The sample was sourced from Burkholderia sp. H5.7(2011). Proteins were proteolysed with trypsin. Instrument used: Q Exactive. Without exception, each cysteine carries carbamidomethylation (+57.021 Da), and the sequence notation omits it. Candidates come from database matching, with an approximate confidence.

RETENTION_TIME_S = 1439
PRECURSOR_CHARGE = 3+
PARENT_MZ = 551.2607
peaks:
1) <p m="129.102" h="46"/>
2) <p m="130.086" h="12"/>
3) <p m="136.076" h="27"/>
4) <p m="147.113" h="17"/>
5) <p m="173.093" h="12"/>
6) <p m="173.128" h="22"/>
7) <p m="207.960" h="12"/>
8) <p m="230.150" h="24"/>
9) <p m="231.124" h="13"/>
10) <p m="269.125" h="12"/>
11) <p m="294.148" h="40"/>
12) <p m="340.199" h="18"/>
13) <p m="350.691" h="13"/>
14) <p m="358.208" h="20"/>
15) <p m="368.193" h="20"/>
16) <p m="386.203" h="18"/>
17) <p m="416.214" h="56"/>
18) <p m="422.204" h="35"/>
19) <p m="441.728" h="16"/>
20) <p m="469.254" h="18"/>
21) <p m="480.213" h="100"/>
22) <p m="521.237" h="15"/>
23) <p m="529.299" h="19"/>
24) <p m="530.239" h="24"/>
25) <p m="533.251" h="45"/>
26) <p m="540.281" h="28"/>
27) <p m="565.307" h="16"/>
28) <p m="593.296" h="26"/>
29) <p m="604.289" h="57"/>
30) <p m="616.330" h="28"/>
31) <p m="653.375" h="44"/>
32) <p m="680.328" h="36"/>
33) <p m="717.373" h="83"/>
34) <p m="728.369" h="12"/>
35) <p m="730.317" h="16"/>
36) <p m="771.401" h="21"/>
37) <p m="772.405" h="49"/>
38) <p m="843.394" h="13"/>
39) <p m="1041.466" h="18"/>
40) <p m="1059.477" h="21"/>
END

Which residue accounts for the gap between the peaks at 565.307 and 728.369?
A gap of 163.062 fits tyrosine (Y), residue mass 163.063.

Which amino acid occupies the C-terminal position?
Lysine, written K.

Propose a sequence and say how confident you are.
LGKHEYDESIGEM[Oxidation]K (confident)

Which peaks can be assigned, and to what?
  129.10 y1-H2O
  130.09 y1-NH3
  136.08 imm(Y)
  147.11 y1
  230.15 y2-CH4SO
  294.15 y2
  416.21 y4-CH4SO
  422.20 b7^2
  480.21 y4
  521.24 b9-H2O^2
  529.30 y5-CH4SO
  530.24 b9^2
  565.31 b5
  593.30 y5
  616.33 y6-CH4SO
  680.33 y6
  728.37 b6
  843.39 b7
  1041.47 b9-H2O
  1059.48 b9
Likely co-fragmented peptide: AGTGVIAGGPM[Oxidation]R [z=2] - b5 386.20, y5 533.25, y6 604.29, y7 717.37